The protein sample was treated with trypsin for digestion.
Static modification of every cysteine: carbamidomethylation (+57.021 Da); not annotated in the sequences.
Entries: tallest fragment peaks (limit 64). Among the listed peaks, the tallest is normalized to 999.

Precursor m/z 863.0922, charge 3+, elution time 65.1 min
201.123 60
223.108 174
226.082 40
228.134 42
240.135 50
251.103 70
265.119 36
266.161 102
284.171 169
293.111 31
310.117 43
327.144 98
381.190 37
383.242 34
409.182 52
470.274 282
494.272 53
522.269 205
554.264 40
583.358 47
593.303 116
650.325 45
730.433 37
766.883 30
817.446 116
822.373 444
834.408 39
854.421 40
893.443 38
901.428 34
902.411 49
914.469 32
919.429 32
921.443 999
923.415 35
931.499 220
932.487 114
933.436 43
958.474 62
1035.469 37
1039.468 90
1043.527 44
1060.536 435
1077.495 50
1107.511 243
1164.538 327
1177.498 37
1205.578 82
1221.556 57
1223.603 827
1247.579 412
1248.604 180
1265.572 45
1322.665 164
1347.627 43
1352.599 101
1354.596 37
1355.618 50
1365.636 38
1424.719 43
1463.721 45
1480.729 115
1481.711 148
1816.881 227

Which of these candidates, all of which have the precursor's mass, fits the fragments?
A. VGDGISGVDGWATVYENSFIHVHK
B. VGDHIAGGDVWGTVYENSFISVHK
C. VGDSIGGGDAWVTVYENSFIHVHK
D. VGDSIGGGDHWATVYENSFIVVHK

Option B: VGDHIAGGDVWGTVYENSFISVHK.

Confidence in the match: confident
Fragment ions:
921.443: b10
1223.603: y10
822.373: b9
1060.536: y9
1247.579: b13-H2O
1164.538: b12
470.274: y4
1107.511: b11
931.499: y8
522.269: b5
284.171: y2
1322.665: y11
817.446: y7
593.303: b6
1480.729: y13
266.161: y2-H2O
1205.578: y10-H2O
201.123: int(TV)
494.272: a5
409.182: b4
583.358: y5
650.325: b7
1463.721: y13-NH3
1265.572: b13
1043.527: y9-NH3
554.264: b11 2+
893.443: a10
730.433: y6
381.190: a4
265.119: int(YE-CO)
383.242: y3
914.469: y8-NH3
293.111: int(YE)